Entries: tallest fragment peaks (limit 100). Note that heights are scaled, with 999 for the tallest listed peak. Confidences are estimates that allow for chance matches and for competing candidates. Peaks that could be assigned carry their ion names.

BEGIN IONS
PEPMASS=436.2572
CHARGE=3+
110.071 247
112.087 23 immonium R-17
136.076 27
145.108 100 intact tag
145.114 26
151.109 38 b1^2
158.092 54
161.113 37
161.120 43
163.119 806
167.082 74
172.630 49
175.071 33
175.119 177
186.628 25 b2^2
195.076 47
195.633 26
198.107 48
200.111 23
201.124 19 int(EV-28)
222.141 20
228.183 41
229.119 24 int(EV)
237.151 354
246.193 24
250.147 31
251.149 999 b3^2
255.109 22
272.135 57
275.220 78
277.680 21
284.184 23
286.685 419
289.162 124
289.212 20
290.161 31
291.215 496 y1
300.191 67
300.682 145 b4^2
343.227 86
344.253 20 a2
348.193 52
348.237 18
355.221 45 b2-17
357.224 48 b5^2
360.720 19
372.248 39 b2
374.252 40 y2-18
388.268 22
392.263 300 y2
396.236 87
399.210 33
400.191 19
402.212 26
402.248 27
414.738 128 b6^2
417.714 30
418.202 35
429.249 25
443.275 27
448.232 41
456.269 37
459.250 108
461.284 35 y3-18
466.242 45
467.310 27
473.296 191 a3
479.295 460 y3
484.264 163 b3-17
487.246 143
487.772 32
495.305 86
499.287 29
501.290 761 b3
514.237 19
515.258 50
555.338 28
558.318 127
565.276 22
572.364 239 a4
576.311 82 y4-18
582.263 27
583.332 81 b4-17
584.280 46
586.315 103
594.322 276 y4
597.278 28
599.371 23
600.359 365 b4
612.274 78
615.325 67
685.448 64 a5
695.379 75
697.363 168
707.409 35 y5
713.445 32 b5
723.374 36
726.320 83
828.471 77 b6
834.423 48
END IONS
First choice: [+144.1021]-RAEVLDSTK[+144.1021] (firm, 99%)
Modifications: an iTRAQ 4-plex tag on the N-terminus and an iTRAQ 4-plex tag on K9 | Molecular formula: C50[13C]6H99N15[15N]2O18 | Calculated mass: 1305.7496 Da | Precursor mass error: +0.1 ppm | Backbone bonds with an ion: 8 of 8 | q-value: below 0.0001 | Source protein: Cytochrome b-c1 complex subunit Rieske, mitochondrial (Uqcrfs1, Q9CR68) | Species: Mus musculus | Measured neutral mass: 1305.750 Da

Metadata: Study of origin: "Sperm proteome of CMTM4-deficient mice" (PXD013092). The biological source of the sample is Mus musculus. Sample conditions: material: sperm; itraq mix: Cmtm4 knockout and wild type. Proteins were cut into peptides with trypsin. Tandem mass spectra were obtained on Q Exactive.